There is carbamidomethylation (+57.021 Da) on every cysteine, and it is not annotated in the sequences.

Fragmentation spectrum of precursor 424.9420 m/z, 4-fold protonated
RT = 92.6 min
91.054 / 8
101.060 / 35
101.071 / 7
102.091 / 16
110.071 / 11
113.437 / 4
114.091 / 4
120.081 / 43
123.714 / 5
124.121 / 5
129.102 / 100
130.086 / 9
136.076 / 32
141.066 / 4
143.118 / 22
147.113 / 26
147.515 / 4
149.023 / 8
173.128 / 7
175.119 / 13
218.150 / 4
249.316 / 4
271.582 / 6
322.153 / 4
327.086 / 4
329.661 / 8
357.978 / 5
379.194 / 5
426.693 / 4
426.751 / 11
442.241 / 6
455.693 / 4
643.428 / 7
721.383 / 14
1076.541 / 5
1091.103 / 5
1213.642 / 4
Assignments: none
Sequences that fit: no peptide assigned
Measured neutral mass: 1695.739 Da

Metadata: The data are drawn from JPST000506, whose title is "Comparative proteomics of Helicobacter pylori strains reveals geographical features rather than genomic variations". Experimental condition: organism: Helicobacter pylori. Enzyme used for proteolysis: trypsin.